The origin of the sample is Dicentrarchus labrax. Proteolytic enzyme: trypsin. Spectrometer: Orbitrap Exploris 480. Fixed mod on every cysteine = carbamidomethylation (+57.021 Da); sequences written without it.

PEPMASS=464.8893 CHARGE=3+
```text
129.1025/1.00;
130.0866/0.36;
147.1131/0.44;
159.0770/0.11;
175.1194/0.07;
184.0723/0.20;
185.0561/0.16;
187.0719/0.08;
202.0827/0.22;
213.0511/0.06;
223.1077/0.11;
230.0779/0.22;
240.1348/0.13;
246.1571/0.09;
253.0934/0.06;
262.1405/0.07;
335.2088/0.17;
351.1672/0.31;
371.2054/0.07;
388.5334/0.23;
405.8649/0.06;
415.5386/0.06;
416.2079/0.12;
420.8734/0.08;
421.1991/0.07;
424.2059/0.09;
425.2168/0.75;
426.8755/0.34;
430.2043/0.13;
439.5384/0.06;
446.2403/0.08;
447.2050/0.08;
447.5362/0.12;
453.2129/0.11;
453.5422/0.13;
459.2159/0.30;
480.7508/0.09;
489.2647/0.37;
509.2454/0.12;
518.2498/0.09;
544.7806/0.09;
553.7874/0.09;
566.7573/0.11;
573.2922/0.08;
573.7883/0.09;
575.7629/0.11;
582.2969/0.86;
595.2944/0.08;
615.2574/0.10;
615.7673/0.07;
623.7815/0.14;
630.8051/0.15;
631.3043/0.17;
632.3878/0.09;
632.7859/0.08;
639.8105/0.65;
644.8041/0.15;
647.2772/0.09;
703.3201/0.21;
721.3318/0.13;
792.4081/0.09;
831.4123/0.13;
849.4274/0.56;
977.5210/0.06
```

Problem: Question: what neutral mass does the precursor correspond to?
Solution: The value is 1391.646 Da, the product of (m/z − 1.00728) and 3.

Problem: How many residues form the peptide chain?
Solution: 12 amino acid residues.

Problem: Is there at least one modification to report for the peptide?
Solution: Yes. Modification(s): deamidation on N2.

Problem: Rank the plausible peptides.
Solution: NN(deam)GEKGCTRLDK (confidence 0.98)

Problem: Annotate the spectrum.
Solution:
mz,ion
129.1025,y1-H2O
582.2969,y10++
425.2168,y7++
639.8105,y11++
849.4274,y7
147.1131,y1
489.2647,y8++
130.0866,y1-NH3
426.8755,y11+++
459.2159,prec-NH3+++
388.5334,y10+++
230.0779,b2
202.0827,a2
631.3043,y11-H2O++ M+1
630.8051,y11-H2O++
623.7815,b11++
831.4123,y7-H2O
416.2079,y7-H2O++
159.0770,internal-GE-CO
553.7874,y9++
544.7806,y9-H2O++
480.7508,y8-NH3++
573.7883,y10-NH3++
792.4081,y6
573.2922,y10-H2O++
447.2050,internal-KGCT
187.0719,internal-GE
262.1405,y2
213.0511,b2-NH3
977.5210,y8